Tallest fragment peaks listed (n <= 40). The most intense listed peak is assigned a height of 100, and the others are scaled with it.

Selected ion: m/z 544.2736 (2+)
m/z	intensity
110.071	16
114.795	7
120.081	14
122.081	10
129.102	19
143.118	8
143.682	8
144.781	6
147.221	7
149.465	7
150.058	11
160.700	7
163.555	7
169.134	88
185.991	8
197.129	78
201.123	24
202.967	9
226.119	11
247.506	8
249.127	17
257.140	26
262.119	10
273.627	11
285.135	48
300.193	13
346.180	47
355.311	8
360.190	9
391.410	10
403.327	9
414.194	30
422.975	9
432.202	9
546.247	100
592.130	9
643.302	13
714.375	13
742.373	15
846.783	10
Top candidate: HFFNPVPVM, confident, 99%
Modifications: none
Chemical formula: C53H74N12O11S
Calculated monoisotopic mass: 1086.5321 Da
Explained intensity: 71%
Backbone bonds with an ion: 7 of 8
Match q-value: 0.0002
Cleavage: one end was not made by the enzyme
Order not fixed by the main ion series: H1-F2
Explained peaks: 110.071 [H immonium] | 120.081 [F immonium] | 150.058 [y1] | 169.134 [internal-PV-CO] | 197.129 [internal-PV] | 249.127 [y2] | 257.140 [a2] | 262.119 [internal-FN] | 273.627 [b4(2+)] | 285.135 [b2] | 346.180 [y3] | 414.194 [b3-H2O] | 432.202 [b3] | 546.247 [b4] | 643.302 [b5] | 714.375 [a6] | 742.373 [b6]

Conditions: The specimen is from Caenorhabditis elegans. Experimental condition: strain: syp-4::ha(ie29); gfp::cosa-1(meIs8); genotype: HA-tagged SYP-4, GFP-tagged COSA-1; material: meiotic nuclei from germline; time: young adult (48 hours after L1); medium: peptone-enriched nematode growth medium with E. coli OP50; treatment: bait: anti-HA antibody (SYP-4::HA); extract: anti-HA immunoprecipitation, in-gel digestion. Peptides were generated by digestion with chymotrypsin.